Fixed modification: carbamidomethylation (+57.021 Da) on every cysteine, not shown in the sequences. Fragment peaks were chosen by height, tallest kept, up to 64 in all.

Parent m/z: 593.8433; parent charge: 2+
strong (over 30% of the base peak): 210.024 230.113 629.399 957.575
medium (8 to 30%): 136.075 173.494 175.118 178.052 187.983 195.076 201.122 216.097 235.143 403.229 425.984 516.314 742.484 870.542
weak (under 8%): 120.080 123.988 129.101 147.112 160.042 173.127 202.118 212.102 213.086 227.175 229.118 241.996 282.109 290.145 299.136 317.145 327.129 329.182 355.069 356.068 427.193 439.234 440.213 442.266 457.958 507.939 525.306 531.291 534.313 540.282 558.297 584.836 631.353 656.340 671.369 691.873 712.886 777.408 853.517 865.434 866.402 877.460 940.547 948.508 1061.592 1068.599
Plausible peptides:
1) TQSQLLIIDR - near certain
Modifications: none
Elemental formula: C51H91N15O17
Monoisotopic mass: 1185.6717 Da
Backbone bonds with an ion: 8 of 9
Marked peaks: {"y1": 175.118, "ID-CO internal": 201.122, "a2": 202.118, "b2-H2O": 212.102, "b2-NH3": 213.086, "QS internal": 216.097, "LL internal": 227.175, "ID internal": 229.118, "b2": 230.113, "y2": 290.145, "b3-H2O": 299.136, "b3": 317.145, "SQL internal": 329.182, "y3": 403.229, "b4-H2O": 427.193, "SQLL internal": 442.266, "y4": 516.314, "y9-H2O++": 534.313, "b5-H2O": 540.282, "b5": 558.297, "precursor-H2O++": 584.836, "y5": 629.399, "b6": 671.369, "y6": 742.484, "y7-NH3": 853.517, "y7": 870.542, "y8-NH3": 940.547, "y8": 957.575, "y9-NH3": 1068.599}

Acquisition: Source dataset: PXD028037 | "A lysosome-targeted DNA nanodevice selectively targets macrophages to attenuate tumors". The sample was sourced from Mus musculus. Digest: trypsin. Instrument: Orbitrap Fusion Lumos, HCD.